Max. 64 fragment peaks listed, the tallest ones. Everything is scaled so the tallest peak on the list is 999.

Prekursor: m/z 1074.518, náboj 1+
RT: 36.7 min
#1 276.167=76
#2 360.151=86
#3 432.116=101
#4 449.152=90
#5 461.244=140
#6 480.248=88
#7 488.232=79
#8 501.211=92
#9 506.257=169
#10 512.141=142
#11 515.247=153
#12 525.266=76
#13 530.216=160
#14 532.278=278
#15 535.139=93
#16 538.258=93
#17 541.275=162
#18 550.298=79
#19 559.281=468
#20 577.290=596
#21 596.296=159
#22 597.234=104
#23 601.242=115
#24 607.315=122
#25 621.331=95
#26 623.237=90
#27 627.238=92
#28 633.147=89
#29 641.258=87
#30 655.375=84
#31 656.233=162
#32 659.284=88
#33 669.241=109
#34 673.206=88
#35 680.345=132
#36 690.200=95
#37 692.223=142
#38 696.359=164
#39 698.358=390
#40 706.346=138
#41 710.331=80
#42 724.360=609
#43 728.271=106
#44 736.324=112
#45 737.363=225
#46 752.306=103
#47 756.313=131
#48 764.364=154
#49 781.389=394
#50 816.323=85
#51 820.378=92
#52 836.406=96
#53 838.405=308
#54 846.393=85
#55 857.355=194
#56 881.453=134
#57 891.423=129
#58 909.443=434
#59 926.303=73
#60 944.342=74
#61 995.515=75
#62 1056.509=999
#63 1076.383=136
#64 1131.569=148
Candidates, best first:
#1 ETFKAFGGAF | 99%
PTMs: none
Bonds covered: 6 of 9
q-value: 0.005
Species: Homo sapiens
Labelled peaks: internal FK = 276.167; b4 = 506.257; b5-H2O = 559.281; b5 = 577.290; y7-NH3 = 680.345; a6 = 696.359; b6-H2O = 706.346; b6 = 724.360; b7-NH3 = 764.364; b7 = 781.389; b8 = 838.405; a9 = 881.453; b9-H2O = 891.423; b9 = 909.443; parent-H2O = 1056.509

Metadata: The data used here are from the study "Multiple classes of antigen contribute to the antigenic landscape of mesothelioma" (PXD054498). The origin of the sample is Homo sapiens. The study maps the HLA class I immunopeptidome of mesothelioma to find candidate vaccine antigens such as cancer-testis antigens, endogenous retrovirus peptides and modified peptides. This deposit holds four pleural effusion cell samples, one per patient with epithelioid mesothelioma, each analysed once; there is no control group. Sample conditions: material: pleural effusion cells; clinical group: epithelioid malignant pleural mesothelioma; extract: HLA class I peptides (W6/32 immunoprecipitation). Protease treatment was omitted before the peptides were measured. Note that the instrument was Bruker Daltonics timsTOF series.